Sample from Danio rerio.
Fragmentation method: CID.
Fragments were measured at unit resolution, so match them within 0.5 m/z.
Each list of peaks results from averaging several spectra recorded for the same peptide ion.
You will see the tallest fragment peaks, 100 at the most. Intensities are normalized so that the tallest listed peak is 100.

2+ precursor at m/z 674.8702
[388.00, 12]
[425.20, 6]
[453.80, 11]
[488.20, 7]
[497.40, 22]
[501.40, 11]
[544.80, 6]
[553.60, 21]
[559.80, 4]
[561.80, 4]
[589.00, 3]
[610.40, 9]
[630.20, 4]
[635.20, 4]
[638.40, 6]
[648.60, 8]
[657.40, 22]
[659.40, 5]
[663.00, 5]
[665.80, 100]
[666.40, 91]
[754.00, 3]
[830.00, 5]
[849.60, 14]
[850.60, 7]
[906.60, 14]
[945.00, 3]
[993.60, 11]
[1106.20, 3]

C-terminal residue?
Arginine, symbol R.

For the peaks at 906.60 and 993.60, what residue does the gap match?
Gap of 87.00 observed, consistent with residue mass 87.03 for serine (S).

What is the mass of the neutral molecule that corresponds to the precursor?
Computed: 1347.726 Da. Method: (m/z − 1.00728) × 2.

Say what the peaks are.
501.40 y(4); 638.40 y(5); 849.60 y(7); 906.60 y(8); 453.80 y(8)++; 993.60 y(9); 497.40 y(9)++; 610.40 y(11)++; 665.80 precursor-H2O++; 850.60 y(7) isotope

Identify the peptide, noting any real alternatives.
ELLSGPNHINVR - 0.99

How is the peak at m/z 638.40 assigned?
m/z 638.40 is due to y(5), that is, the last 5 residues (HINVR), charge 1+.

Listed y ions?
y4, y5, y7, y8, y9 and y11.

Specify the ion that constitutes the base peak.
The peak at m/z 665.80 is the ion precursor-H2O++, which here means the whole peptide after loss of water.